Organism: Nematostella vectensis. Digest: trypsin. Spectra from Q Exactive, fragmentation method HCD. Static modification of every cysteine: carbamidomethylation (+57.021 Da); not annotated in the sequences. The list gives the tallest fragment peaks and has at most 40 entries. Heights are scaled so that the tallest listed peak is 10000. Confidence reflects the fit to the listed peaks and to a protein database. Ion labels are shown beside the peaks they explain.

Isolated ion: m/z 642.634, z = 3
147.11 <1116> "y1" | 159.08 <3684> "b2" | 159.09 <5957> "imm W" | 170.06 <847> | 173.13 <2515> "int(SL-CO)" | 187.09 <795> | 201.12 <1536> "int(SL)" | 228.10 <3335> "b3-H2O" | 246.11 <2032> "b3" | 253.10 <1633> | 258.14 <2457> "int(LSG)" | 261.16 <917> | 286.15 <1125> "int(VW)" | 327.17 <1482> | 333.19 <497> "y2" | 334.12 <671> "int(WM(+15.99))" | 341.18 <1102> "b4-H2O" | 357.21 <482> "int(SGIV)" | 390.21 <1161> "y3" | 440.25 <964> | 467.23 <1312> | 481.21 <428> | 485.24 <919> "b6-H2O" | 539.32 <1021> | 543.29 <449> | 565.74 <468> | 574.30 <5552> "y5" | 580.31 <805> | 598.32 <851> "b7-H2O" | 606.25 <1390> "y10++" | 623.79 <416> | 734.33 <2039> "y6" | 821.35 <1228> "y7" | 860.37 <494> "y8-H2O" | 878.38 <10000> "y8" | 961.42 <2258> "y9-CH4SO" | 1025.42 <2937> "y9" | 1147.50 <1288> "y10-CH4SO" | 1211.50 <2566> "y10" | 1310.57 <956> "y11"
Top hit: SASLSGIVWM(+15.99)GSCPSGWK
Confidence: 99%
Mods: oxidation on M10
Intensity explained: 84%
Backbone bonds with an ion: 12 of 17